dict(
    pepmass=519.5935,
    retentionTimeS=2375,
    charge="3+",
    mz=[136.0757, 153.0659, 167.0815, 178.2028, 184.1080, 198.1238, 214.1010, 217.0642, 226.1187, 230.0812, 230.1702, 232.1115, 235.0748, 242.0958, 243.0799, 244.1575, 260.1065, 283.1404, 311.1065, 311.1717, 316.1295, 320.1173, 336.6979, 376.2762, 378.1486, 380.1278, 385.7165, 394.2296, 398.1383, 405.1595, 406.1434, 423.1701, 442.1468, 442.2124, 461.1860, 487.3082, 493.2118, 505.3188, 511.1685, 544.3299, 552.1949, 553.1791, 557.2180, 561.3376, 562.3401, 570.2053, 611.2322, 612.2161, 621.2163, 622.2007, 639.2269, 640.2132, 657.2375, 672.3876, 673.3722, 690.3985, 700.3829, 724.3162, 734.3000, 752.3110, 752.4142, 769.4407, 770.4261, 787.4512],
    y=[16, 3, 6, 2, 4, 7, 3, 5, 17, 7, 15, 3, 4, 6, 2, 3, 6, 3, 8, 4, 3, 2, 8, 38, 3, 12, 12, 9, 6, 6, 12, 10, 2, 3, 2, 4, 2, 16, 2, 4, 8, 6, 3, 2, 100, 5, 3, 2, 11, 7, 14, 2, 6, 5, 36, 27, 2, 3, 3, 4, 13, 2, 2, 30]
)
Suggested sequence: QMYM[Oxidation]SLPQGEK[TMT6plex]
Estimated probability: 99%
Runners-up: none in contention
Molecular formula: C64[13C]4H110N15[15N]O21S2
Theoretical neutral mass: 1555.7577 Da
Mass error: +0.6 ppm
Intensity explained: 84%
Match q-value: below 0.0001
Precursor neutral mass: 1555.759 Da
Annotation:
  136.0757 immonium Y
  198.1238 internal PQ-CO
  217.0642 internal M[Oxidation]S-H2O
  226.1187 internal PQ
  230.1702 intact tag
  232.1115 a2
  235.0748 internal M[Oxidation]S
  242.0958 b2-H2O
  243.0799 b2-NH3
  244.1575 y2-H2O^2
  260.1065 b2
  283.1404 internal PQG
  311.1065 internal YM[Oxidation]
  336.6979 y4-H2O^2
  376.2762 y1
  380.1278 internal YM[Oxidation]S-H2O
  385.7165 y5-NH3^2
  394.2296 y5^2
  398.1383 internal YM[Oxidation]S
  405.1595 b3-H2O
  406.1434 b3-NH3
  423.1701 b3
  442.1468 internal MYM[Oxidation]
  487.3082 y2-H2O
  505.3188 y2
  544.3299 y3-H2O
  552.1949 b4-H2O
  553.1791 b4-NH3
  562.3401 y3
  570.2053 b4
  639.2269 b5-H2O
  640.2132 b5-NH3
  657.2375 b5
  672.3876 y4-H2O
  673.3722 y4-NH3
  690.3985 y4
  752.3110 b6-H2O
  769.4407 y5-H2O
  770.4261 y5-NH3
  787.4512 y5

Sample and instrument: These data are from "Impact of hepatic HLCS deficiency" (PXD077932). Sample source (organism): Mus musculus. Sample details: run type: fraction series; material: liver; genotype: Hlcs floxed; time: 24 h fasted; tmt mix: eGFP-injected control and iCre-injected Hlcs liver knockout; fraction: 23. Digest: trypsin. Measured on Orbitrap Fusion Lumos (HCD).